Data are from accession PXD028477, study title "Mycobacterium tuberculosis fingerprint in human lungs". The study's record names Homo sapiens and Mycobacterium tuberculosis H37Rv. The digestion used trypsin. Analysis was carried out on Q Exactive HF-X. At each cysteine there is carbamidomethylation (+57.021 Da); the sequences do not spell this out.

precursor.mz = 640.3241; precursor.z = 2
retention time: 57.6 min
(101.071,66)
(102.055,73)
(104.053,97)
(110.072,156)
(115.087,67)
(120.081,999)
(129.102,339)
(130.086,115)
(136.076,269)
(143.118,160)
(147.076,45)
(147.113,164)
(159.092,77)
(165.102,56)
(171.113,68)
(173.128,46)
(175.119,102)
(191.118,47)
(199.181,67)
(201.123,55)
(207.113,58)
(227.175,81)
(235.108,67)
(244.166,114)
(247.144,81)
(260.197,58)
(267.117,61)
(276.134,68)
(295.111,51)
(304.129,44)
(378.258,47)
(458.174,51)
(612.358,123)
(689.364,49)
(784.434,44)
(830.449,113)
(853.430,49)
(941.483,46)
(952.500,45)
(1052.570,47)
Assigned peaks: 147.113 y1 +K; 260.197 y2 +L; 830.449 y6; 129.102 y1-H2O; 130.086 y1-NH3; 941.483 y7-NH3; 304.129 b3-H2O; 147.076 a2; 199.181 int. LL-CO; 207.113 int. SF-CO; 227.175 int. LL; 235.108 int. SF; 267.117 int. YM-CO; 276.134 int. FQ; 295.111 int. YM; 458.174 int. YMY; 101.071 Imm-Q; 104.053 Imm-M; 120.081 Imm-F; 136.076 Imm-Y
Best match: SSFQYMYLLK, probability 0.80; or other, probability 0.20
Observed mass: 1278.634 Da